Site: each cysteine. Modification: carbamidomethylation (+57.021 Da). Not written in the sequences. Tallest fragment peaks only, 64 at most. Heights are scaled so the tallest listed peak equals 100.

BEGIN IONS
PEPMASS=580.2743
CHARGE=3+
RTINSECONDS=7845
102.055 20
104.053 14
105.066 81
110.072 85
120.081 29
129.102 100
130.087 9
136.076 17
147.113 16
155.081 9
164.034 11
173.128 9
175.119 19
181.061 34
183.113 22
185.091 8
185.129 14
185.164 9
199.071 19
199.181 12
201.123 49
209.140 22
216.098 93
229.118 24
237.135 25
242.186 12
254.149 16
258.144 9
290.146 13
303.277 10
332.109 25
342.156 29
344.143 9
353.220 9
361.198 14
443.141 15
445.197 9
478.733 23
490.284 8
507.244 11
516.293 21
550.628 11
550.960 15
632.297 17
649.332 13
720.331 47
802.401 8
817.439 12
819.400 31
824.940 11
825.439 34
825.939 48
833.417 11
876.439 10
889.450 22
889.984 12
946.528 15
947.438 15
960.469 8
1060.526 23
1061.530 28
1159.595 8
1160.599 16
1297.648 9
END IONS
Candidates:
1. ISDFGQMASGLNIDDR - probable, 90%
Theoretical neutral mass: 1737.7992 Da; Error: +1.1 ppm; Cleavages seen: 6 of 15; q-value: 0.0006; From protein: Microtubule-associated protein 2 (MAP2, P11137); Position in protein: 1050-1065; Protein's organism: Homo sapiens; Neutral mass: 1737.801 Da
Annotation: 104.053 is Imm-M, 120.081 is Imm-F, 173.128 is a(2), 175.119 is y(1), 183.113 is b(2)-H2O, 201.123 is b(2), 290.146 is y(2), 632.297 is y(5), 802.401 is y(7), 960.469 is y(9)

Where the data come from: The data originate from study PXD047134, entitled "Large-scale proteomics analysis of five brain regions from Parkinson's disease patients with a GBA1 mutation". This one is from Homo sapiens. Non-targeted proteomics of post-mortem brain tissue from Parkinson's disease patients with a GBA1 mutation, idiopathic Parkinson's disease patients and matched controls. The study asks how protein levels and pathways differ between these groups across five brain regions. The sample: material: brain tissue; clinical group: idiopathic Parkinson's disease. The proteins underwent trypsin digestion. Mass spectrometer Q Exactive HF, fragmentation HCD.